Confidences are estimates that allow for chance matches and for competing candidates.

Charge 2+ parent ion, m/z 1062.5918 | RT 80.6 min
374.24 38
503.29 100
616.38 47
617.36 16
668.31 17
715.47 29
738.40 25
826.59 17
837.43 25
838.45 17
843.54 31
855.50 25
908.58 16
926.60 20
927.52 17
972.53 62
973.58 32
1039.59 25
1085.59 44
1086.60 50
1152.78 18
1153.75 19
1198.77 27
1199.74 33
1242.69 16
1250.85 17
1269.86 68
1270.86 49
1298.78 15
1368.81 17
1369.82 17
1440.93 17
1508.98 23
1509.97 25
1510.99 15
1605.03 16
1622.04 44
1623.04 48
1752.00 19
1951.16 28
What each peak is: y3 374.24 | y4 503.29 | y5 616.38 | y6 715.47 | y7 843.54 | y8 972.53 | y9 1085.59 | y10 1198.77 | y11 1269.86 | y12 1368.81 | b9 855.50 | b10 926.60 | b11 1039.59 | b12 1152.78 | b15 1508.98 | b16 1622.04 | b7-NH3 668.31 | b8-H2O 738.40 | b9-H2O 837.43 | b10-H2O 908.58 | b16-NH3 1605.03 | y5 iso1 617.36 | y8 iso1 973.58 | y11 iso1 1270.86 | y12 iso1 1369.82 | b15 iso1 1509.97 | b16 iso1 1623.04
ID: SVIDQAAAVAILEQVLEQAR
Conf.: almost certain, 99%
Other contenders: none
Calculated mass: 2123.1586 Da; Matched intensity: 76%; Backbone bonds with an ion: 10 of 19; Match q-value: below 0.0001; Neutral mass: 2123.169 Da; Stretches of unproven order: S1-A8, Q18-R20

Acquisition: This sample is of Cutibacterium granulosum DSM 20700 origin. enzyme=trypsin. MS/MS on Orbitrap Fusion Lumos, fragmentation by CID. The fragment scans are low resolution (about ±0.5 m/z).